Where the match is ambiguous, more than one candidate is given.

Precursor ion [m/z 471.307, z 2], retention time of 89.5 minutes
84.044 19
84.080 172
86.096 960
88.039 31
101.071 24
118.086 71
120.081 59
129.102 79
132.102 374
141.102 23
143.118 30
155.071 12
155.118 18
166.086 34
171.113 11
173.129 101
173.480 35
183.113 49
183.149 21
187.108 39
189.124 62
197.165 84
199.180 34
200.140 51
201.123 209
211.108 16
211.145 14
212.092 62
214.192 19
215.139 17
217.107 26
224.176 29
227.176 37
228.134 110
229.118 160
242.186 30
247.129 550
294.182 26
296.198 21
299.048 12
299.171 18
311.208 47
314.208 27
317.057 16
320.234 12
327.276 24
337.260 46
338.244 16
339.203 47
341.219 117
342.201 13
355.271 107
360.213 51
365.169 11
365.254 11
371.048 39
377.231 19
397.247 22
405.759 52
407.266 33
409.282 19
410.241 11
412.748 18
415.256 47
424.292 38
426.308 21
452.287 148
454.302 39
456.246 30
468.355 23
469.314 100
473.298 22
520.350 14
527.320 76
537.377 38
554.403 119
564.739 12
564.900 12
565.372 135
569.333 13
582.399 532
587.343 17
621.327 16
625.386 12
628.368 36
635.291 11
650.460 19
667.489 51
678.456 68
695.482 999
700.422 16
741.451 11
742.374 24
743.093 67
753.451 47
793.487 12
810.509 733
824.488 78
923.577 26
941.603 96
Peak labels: 84.080: immonium K-17, 86.096: immonium L/I, 88.039: immonium D, 132.102: y1, 199.180: internal-LL-28, 200.140: internal-LN-28, 214.192: a2, 224.176: b2-18, 227.176: internal-LL, 228.134: internal-LN, 229.118: y2-18, 242.186: b2, 247.129: y2, 327.276: a3, 337.260: b3-18, 338.244: b3-17, 341.219: internal-LLN, 342.201: y3-18, 355.271: b3, 360.213: y3, 397.247: b7-17^2, 405.759: b7^2, 452.287: b4-17, 454.302: internal-LLNI, 456.246: internal-NIID, 469.314: b4, 473.298: y4, 554.403: a5, 565.372: b5-17, 569.333: y5-18, 582.399: b5, 587.343: y5, 667.489: a6, 678.456: b6-17, 695.482: b6, 700.422: y6, 793.487: b7-17, 810.509: b7, 941.603: precursor
Putative peptide: KLLNIIDL (99%)
Modified residues: none
Molecular formula: C44H80N10O12
Calculated mass: 940.5957 Da
Bonds covered: 6 of 7
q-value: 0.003
Taxon: Homo sapiens
Stretches of unproven order: K1-L2
Likely interfering peptide: SLITPLQAV (2+), giving 118.086: y1, 189.124: y2, 201.123: b2, 314.208: b3, 415.256: b4, 527.320: y5, 628.368: y6, 741.451: y7, 753.451: b7, 824.488: b8

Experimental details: Sample origin: Homo sapiens. The sample: run type: fraction series; strain: SK-N-MC expressing HLA-A*02:01; material: cells; health: Ewing sarcoma; treatment: untreated; extract: HLA class I peptides (bb7.2 immunoprecipitation); fraction: 8. Sample preparation did not include digestion with a protease. Data acquired on Orbitrap Fusion.